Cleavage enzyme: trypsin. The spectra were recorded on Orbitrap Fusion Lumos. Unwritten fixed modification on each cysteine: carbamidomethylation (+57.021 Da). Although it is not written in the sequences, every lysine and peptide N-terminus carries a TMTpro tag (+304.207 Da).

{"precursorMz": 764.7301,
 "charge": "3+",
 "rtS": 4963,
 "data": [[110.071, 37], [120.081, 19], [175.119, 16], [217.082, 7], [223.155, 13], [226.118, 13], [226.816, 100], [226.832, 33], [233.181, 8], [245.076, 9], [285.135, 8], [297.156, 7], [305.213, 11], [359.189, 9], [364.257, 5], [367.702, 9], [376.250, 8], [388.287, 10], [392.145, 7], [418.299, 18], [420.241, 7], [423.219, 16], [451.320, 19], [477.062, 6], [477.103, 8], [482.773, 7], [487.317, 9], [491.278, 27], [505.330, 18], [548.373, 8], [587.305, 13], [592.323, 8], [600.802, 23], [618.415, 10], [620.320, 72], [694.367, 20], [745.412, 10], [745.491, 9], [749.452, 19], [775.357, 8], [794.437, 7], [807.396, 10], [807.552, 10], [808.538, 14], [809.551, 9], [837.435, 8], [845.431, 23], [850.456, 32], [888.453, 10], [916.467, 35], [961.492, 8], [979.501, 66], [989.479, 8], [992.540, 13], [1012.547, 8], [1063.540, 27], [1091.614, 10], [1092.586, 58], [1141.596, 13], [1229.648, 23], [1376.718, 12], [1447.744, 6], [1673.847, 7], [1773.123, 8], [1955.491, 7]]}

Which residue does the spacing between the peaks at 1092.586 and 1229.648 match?
It works out to 137.062, which fits histidine (H) (residue mass 137.059).

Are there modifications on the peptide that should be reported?
Modifications to report: none.

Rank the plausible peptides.
ADEPQAFHIEGVMFQIR (confidence 99%)

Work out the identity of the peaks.
y1 175.119, y5 694.367, y7 850.456, y8 979.501, y9 1092.586, y10 1229.648, y11 1376.718, y12 1447.744, b1 376.250, b2 491.278, b3 620.320, b5 845.431, b6 916.467, b7 1063.540, b8^2 600.802, y8-H2O 961.492, a3 592.323, int. DE-CO 217.082, int. PQ 226.118, int. DE 245.076, int. FH 285.135, int. PQA 297.156, immonium H 110.071, immonium F 120.081, intact tag 305.213